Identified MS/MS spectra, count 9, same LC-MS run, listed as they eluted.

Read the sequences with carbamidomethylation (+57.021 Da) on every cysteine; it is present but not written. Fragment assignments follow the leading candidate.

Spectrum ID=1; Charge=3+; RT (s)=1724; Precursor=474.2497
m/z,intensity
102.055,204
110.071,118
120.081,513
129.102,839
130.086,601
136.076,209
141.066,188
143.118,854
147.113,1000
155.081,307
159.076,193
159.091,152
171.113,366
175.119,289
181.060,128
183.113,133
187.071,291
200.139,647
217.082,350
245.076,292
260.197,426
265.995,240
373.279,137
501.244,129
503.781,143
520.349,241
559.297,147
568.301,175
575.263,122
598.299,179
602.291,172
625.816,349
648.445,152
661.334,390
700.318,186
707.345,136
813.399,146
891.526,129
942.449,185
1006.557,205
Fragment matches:
mz,ion
147.113,y1 +K
260.197,y2 +L
373.279,y3 +L
520.349,y4 +F
648.445,y5 +K
891.526,y7 +NE
1006.557,y8 +D
503.781,y8 2+
568.301,y9 2+ +E
625.816,y10 2+ +D
661.334,y11 2+ +A
171.113,b2 +VA
129.102,y1-H2O
130.086,y1-NH3
559.297,y9-H2O 2+
143.118,a2
159.076,AD-CO internal
187.071,AD internal
217.082,DE-CO internal
245.076,DE internal
102.055,imm(E)
120.081,imm(F)
Leading candidate: VADEDNEKFLLK
Confidence in the match: 0.99
Mass error: +1.9 ppm
Matched intensity: 69%
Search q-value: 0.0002
Neutral mass: 1419.727 Da
Residues whose order the peaks leave open: N6-E7

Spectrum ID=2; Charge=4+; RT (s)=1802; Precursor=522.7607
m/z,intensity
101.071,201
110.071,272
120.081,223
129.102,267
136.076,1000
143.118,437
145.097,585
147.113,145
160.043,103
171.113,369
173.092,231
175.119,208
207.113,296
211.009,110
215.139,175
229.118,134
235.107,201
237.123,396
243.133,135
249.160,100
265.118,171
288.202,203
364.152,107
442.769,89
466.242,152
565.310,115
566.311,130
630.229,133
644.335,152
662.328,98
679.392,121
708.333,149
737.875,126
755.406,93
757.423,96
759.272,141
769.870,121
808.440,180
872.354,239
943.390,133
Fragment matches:
mz,ion
175.119,y1 +R
708.333,y6
662.328,y11 2+
769.870,y13 2+ +SQ
173.092,b2 +TA
644.335,y6-CH4SO
757.423,y7-CH4SO
737.875,y13-CH4SO 2+
145.097,a2
466.242,ISQH internal
101.071,imm(Q)
110.071,imm(H)
136.076,imm(Y)
Leading candidate: TATYISQHDLHIGEM(+15.99)TVR
Confidence in the match: 0.90
Mass error: +1.5 ppm
Matched intensity: 41%
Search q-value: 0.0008
Neutral mass: 2087.014 Da
Residues whose order the peaks leave open: T1-A2, T3-I5, S6-Q7, H8-I12, G13-V17

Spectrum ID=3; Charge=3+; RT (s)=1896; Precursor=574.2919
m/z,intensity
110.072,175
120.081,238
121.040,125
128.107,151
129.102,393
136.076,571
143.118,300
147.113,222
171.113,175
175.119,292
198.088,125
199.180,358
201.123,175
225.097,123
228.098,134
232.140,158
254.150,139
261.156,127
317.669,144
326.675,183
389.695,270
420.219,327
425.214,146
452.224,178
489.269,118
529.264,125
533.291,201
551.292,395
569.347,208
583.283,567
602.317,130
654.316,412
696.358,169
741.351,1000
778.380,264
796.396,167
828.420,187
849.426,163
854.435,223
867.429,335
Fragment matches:
mz,ion
175.119,y1 +R
420.219,y4 +SSA
583.283,y5 +Y
654.316,y6 +A
741.351,y7 +S
854.435,y8 +L
225.097,b2 +HS
452.224,b4 +LN
551.292,b5 +V
326.675,b6 2+ +T
796.396,b8 +GS
867.429,b9 +A
317.669,b6-H2O 2+
778.380,b8-H2O
389.695,b8-H2O 2+
849.426,b9-H2O
425.214,b9-H2O 2+
201.123,SL internal
110.072,imm(H)
136.076,imm(Y)
Leading candidate: HSLNVTGSALSAYSSAR
Confidence in the match: 0.99
Mass error: -0.1 ppm
Matched intensity: 62%
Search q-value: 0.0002
Neutral mass: 1719.854 Da
Residues whose order the peaks leave open: H1-S2, L3-N4, G7-S8, S14-A16

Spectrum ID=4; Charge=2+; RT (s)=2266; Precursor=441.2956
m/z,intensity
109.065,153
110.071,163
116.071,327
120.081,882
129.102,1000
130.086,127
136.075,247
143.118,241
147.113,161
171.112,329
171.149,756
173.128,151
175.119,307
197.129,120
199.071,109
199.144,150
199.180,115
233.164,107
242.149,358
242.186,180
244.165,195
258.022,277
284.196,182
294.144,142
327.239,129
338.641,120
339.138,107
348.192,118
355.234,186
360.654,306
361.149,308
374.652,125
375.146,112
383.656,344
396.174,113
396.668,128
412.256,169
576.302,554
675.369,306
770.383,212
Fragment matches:
mz,ion
116.071,y1 +P
244.165,y2 +K
171.112,b2 +IG
284.196,b3 +L
355.234,b4 +A
143.118,a2
327.239,a4
Leading candidate: IGLAVALKP
Confidence in the match: 0.90
Mass error: +2.3 ppm
Matched intensity: 16%
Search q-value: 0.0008
Neutral mass: 880.577 Da
Residues whose order the peaks leave open: I1-G2, V5-L7

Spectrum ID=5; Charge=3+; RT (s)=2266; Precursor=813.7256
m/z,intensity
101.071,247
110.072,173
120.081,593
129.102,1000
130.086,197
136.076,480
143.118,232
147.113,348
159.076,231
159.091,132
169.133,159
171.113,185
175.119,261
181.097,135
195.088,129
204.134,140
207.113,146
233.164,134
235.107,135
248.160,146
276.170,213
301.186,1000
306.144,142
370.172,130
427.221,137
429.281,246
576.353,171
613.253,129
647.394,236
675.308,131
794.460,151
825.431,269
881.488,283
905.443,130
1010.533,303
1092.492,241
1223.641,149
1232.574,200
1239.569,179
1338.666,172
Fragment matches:
mz,ion
147.113,y1 +K
204.134,y2 +G
301.186,y3 +P
429.281,y4 +K
576.353,y5 +F
647.394,y6 +A
794.460,y7 +F
881.488,y8 +S
1010.533,y9 +E
1223.641,y12 +GGV
1338.666,y13 +D
825.431,y16 2+ +PTI
905.443,y17 2+ +C
159.076,b2 +GT
129.102,y1-H2O
130.086,y1-NH3
370.172,b5-H2O
613.253,b7-NH3
207.113,SF-CO internal
235.107,SF internal
276.170,FK internal
306.144,SFA internal
427.221,PTID internal
101.071,imm(Q)
120.081,imm(F)
Leading candidate: GTGTANQCPTIDGGVESFAFKPGK
Confidence in the match: 0.99
Mass error: +0.6 ppm
Matched intensity: 70%
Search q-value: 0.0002
Neutral mass: 2438.155 Da
Residues whose order the peaks leave open: G1-T2, G3-Q7, P9-I11, G13-V15

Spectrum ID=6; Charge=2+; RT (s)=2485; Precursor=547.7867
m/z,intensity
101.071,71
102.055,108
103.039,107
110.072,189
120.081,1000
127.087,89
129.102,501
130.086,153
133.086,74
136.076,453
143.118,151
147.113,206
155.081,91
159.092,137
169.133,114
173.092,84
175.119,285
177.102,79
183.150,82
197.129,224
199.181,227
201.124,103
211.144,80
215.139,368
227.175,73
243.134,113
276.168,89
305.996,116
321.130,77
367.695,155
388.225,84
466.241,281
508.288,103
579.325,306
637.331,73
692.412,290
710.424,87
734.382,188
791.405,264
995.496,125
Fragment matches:
mz,ion
175.119,y1 +R
508.288,y4 +SVF
637.331,y5 +E
734.382,y6 +P
367.695,y6 2+
791.405,y7 +G
995.496,y9 +GF
129.102,a2
276.168,a3
102.055,imm(E)
120.081,imm(F)
Leading candidate: VGFGPESVFR
Confidence in the match: 0.99
Mass error: +2.9 ppm
Matched intensity: 39%
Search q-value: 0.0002
Neutral mass: 1093.559 Da
Residues whose order the peaks leave open: G2-F3, S7-F9

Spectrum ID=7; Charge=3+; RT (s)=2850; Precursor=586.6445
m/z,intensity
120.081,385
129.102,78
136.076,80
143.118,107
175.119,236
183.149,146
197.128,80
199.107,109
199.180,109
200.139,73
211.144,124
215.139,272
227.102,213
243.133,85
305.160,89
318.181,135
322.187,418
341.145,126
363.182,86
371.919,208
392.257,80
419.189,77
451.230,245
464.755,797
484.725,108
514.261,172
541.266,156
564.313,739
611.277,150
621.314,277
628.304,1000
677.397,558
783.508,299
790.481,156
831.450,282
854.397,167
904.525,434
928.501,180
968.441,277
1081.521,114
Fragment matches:
mz,ion
175.119,y1 +R
322.187,y2 +F
451.230,y3 +E
564.313,y4 +L
677.397,y5 +L
790.481,y6 +L
904.525,y7 +N
514.261,b4
628.304,b5 +N
363.182,b6 2+ +P
854.397,b7 +E
968.441,b8 +N
484.725,b8 2+
1081.521,b9 +L
541.266,b9 2+
305.160,y2-NH3
611.277,b5-NH3
419.189,b7-NH3 2+
199.107,PE-CO internal
215.139,LE-CO internal
227.102,PE internal
243.133,LE internal
341.145,NPE internal
120.081,imm(F)
Leading candidate: LREDNPENLLLEFR
Confidence in the match: 0.99
Mass error: +0.5 ppm
Matched intensity: 68%
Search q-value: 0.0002
Neutral mass: 1756.912 Da
Residues whose order the peaks leave open: L1-D4

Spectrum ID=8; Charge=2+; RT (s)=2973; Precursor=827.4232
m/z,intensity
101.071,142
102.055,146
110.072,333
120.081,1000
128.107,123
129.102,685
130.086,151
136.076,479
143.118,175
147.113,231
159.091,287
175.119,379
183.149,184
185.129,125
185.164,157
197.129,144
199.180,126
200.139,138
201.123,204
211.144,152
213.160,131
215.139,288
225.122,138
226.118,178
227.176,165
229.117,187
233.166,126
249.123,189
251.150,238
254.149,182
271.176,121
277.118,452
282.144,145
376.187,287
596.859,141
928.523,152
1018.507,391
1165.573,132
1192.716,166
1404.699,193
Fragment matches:
mz,ion
147.113,y1 +K
1018.507,y9
1165.573,y10 +F
277.118,b2 +FE
376.187,b3 +V
129.102,y1-H2O
130.086,y1-NH3
249.123,a2
101.071,imm(Q)
102.055,imm(E)
120.081,imm(F)
Leading candidate: FEVLFPTSLTEDQK
Confidence in the match: 0.90
Mass error: +1.3 ppm
Matched intensity: 41%
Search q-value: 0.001
Neutral mass: 1652.832 Da
Residues whose order the peaks leave open: F1-E2, P6-Q13

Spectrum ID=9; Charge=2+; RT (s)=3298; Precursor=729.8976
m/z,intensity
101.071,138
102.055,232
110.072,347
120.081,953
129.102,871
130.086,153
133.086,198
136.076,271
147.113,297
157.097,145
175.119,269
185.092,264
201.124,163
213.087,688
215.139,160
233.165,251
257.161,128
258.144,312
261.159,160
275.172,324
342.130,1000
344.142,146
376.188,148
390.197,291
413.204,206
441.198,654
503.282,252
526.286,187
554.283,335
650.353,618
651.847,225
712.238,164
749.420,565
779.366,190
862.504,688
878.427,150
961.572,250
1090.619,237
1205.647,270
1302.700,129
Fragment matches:
mz,ion
147.113,y1 +K
275.172,y2 +Q
390.197,y3 +D
503.282,y4 +L
650.353,y5 +F
749.420,y6 +V
862.504,y7 +L
961.572,y8 +V
1090.619,y9 +E
1205.647,y10 +D
1302.700,y11 +P
651.847,y11 2+
157.097,b2 +GV
130.086,y1-NH3
257.161,y2-H2O
258.144,y2-NH3
129.102,a2
185.092,PD-CO internal
213.087,PD internal
233.165,FL-CO internal
261.159,FL internal
342.130,PDE internal
344.142,DEV internal
376.188,FLD internal
441.198,VPDE internal
554.283,PDEVL internal
101.071,imm(Q)
102.055,imm(E)
120.081,imm(F)
Leading candidate: GVPDEVLVFLDQK
Confidence in the match: 0.99
Mass error: +2.8 ppm
Matched intensity: 82%
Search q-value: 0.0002
Neutral mass: 1457.781 Da
Residues whose order the peaks leave open: G1-V2

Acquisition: Taxon: Nicotiana benthamiana. The study searches for proteins that interact with lipid droplet biogenesis factors in plants. GFP-tagged Arabidopsis LDIP and SEIPIN1 (with or without co-expressed LEC2) or free GFP were transiently expressed in Nicotiana benthamiana leaves and captured on GFP-Trap beads, and co-purified proteins were identified by mass spectrometry. Sample conditions: material: leaf GFP affinity capture eluate; extract: GFP-Trap pull-down, in-gel trypsin digest. The protease here was trypsin. Measured on Q Exactive.